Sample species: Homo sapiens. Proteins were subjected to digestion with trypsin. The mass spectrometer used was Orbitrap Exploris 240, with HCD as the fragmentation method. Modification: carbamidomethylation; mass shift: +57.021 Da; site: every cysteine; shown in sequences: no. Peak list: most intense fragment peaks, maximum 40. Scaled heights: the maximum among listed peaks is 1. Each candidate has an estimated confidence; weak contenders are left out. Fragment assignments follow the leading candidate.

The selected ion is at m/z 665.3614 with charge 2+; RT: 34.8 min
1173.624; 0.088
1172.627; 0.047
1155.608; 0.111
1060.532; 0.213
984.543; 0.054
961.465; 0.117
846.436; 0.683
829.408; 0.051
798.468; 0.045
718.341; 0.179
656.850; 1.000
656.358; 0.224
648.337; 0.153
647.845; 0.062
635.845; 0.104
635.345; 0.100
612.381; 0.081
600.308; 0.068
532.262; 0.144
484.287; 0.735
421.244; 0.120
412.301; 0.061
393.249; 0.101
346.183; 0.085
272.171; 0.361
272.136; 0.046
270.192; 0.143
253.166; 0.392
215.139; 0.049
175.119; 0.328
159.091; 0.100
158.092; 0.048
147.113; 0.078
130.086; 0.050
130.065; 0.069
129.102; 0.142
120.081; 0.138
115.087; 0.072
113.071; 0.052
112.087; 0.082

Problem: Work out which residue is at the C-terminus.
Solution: R = arginine.

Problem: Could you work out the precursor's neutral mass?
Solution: Result 1328.708 Da; calc: (m/z − 1.00728) × 2.

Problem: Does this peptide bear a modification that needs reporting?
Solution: No, nothing to report.

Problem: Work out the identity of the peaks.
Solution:
ion	m/z
y1 +R	175.12
y3 +GN	346.18
y4 +W	532.26
y5 +W	718.34
y6 +K	846.44
y7 +D	961.47
y8 +V	1060.53
b2 +LR	270.19
b4 +VD	484.29
b5 +K	612.38
b6 +W	798.47
b7 +W	984.54
b9 +GN	1155.61
y1-NH3	158.09
y2-NH3	272.14
y6-NH3	829.41
y9-NH3^2	600.31
b2-NH3	253.17
p-H2O^2	656.36
p-NH3^2	656.85
R-NH3 immonium	112.09
W immonium	159.09

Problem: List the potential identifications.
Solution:
* LRVDKWWGNR	99%

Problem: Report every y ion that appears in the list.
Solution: y1, y3, y4, y5, y6, y7 and y8.

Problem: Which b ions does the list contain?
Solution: b2, b4, b5, b6, b7 and b9.

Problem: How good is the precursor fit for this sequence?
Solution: With a calculated m/z of 665.3624, the error comes to -1.5 ppm.

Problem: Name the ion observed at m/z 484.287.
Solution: That peak, m/z 484.287, is b4: the first 4 residues (LRVD), charge 1+.